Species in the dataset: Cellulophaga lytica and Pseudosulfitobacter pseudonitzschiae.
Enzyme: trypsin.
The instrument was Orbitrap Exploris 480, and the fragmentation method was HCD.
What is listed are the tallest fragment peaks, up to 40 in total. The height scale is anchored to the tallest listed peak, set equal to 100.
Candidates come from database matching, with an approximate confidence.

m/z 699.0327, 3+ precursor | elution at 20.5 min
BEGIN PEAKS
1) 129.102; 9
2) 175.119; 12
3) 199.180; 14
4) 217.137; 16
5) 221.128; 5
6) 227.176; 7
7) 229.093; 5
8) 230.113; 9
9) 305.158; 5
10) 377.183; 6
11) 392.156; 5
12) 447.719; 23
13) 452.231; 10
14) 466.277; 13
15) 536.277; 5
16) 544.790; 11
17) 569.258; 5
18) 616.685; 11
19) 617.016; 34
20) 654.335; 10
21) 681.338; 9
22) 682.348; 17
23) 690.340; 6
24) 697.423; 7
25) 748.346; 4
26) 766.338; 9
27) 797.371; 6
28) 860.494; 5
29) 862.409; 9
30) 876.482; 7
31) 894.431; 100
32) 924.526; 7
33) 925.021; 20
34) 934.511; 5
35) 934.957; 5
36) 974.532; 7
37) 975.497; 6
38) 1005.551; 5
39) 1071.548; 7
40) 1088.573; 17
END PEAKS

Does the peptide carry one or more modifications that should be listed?
No.

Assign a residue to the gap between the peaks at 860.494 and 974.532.
The gap equals 114.038 and corresponds to asparagine (N), which has a residue mass of 114.043.

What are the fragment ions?
y1-H2O: 129.102
a2: 199.180
b2: 227.176
int. NN: 229.093
int. VYN: 377.183
int. YNN: 392.156
y7++: 447.719
y3: 466.277
b9-NH3++: 536.277
b9++: 544.790
y5: 682.348
b6: 697.423
y6: 797.371
b7: 860.494
y7: 894.431
y15++: 934.957
b8: 974.532
b9-NH3: 1071.548
b9: 1088.573

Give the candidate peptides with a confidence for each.
IINKEVYNNIPDTDYRK, probability 0.99

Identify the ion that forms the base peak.
The ion y7 gives the peak at m/z 894.431; it corresponds to the last 7 residues (PDTDYRK), charge 1+.

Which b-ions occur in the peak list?
b2, b6, b7, b8 and b9.

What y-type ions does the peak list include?
y3, y5, y6, y7 and y15.

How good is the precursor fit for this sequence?
Theoretical m/z 699.0321; mass error +0.8 ppm.